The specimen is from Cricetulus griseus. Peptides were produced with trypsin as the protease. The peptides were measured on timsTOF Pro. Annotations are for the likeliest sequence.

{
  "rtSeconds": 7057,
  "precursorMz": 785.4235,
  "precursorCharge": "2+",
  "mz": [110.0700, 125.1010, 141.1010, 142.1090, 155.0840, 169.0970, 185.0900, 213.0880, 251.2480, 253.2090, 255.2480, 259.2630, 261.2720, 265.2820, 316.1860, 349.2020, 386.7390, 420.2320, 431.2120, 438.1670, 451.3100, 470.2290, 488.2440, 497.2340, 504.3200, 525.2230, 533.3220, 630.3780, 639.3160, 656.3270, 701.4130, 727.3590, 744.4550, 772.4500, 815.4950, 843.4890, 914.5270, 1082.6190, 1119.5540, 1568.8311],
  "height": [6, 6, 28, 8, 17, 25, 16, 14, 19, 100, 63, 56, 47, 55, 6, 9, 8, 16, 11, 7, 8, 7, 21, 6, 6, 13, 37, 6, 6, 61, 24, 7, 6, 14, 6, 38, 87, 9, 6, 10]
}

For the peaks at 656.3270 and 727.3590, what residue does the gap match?
The residue mass of alanine (A) is 71.0371, which matches the gap of 71.0320.

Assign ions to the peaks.
y4 (431.21), y5 (488.24), y7 (656.33), y8 (727.36), b2 (533.32), b3 (630.38), b4 (701.41), b5 (772.45), b6 (843.49), b7 (914.53), b9 (1082.62), y5-H2O (470.23), a5 (744.46), a6 (815.50)

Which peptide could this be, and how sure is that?
[TMTpro]-DLPAAAAPAGPDSL (confidence 99%)

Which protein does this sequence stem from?
6-phosphogluconolactonase (Pgls, A0A3L7IEA9), residues 57 to 70.

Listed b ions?
b2, b3, b4, b5, b6, b7 and b9.

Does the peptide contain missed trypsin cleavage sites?
None present.